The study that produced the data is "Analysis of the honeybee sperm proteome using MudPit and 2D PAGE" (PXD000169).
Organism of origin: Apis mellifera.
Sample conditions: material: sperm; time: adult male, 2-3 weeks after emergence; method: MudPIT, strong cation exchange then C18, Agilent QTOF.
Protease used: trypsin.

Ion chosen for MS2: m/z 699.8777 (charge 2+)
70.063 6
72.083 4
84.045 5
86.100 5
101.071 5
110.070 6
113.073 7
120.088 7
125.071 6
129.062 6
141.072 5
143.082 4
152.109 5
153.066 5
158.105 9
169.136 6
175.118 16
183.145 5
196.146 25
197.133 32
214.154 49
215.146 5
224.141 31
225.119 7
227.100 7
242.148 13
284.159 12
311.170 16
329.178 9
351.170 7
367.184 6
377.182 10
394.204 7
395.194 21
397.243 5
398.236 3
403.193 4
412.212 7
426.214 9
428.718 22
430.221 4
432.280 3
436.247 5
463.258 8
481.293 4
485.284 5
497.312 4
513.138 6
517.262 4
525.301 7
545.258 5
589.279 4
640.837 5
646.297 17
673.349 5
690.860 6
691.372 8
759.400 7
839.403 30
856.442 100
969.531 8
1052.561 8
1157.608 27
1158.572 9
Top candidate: QLSTLPLGYNHR, secure
Modifications: none
Molecular formula: C62H99N19O18
Precursor mass error: -0.5 ppm
Share of listed intensity explained: 61%
Bonds covered: 9 of 11
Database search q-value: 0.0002
Protein's organism: Apis mellifera
Observed mass: 1397.741 Da
Order not fixed by the main ion series: Q1-L2, N10-H11
Fragment ions:
ion	m/z
P immonium	70.06
Q-NH3 immonium	84.05
a(1)	101.07
H immonium	110.07
y(1)	175.12
a(2)	214.15
b(2)-H2O	224.14
b(2)-NH3	225.12
b(2)	242.15
b(3)-H2O	311.17
b(3)	329.18
b(4)-H2O	412.21
y(3)	426.21
y(7)++	428.72
b(4)	430.22
y(8)++	485.28
b(5)-H2O	525.30
y(4)	589.28
y(5)	646.30
prec-H2O++	690.86
prec-NH3++	691.37
y(6)	759.40
y(7)-NH3	839.40
y(7)	856.44
y(8)	969.53
y(9)-H2O	1052.56
y(10)	1157.61